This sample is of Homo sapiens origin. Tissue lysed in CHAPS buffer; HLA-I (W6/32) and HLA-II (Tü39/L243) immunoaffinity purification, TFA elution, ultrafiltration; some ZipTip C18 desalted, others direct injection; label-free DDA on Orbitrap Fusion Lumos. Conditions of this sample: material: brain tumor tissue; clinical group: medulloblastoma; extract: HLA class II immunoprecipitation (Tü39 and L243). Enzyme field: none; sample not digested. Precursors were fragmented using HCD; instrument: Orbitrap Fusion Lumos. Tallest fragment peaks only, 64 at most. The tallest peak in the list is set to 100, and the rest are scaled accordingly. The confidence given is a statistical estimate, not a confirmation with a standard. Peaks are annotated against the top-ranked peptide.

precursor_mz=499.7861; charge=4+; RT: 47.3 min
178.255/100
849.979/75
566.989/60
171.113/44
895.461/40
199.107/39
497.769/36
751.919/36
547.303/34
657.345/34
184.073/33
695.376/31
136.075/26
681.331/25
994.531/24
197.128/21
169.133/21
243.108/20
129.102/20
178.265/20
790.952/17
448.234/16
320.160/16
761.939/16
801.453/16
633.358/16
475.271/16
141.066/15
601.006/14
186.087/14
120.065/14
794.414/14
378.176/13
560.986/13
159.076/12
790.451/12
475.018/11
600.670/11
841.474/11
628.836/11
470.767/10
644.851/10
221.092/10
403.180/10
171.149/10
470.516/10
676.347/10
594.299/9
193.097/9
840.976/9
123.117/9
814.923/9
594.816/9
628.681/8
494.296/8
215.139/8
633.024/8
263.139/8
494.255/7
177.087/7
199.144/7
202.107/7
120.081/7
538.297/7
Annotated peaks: 120.065: y(1), 177.087: y(2), 403.180: y(4), 644.851: y(11) 2+, 695.376: y(12) 2+, 751.919: y(13) 2+, 801.453: y(14) 2+, 849.979: y(15) 2+, 566.989: y(15) 3+, 600.670: y(16) 3+, 633.024: y(17) 3+, 475.018: y(17) 4+, 197.128: b(2), 494.296: b(5), 159.076: y(2)-H2O, 840.976: y(15)-H2O 2+, 169.133: a(2), 475.271: y(17) 4+ isotope, 601.006: y(16) 3+ isotope, 633.358: y(17) 3+ isotope, 841.474: y(15)-H2O 2+ isotope
ID: VPTPVITWRKVTKSPEGT [99%]
PTMs: none; Calculated monoisotopic mass: 1995.1153 Da; Matched intensity: 34%; Bonds covered: 10 of 17; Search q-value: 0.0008; Species: Homo sapiens; Residues whose order the peaks leave open: W8-S14, P15-E16
Looks chimeric with: GGAGYVVTISHTIHS, charge 3, m/z 500.26; its peaks: 186.087: b(3), 243.108: b(4), 594.299: y(5), 681.331: y(6), 794.414: y(7), 895.461: y(8), 994.531: y(9)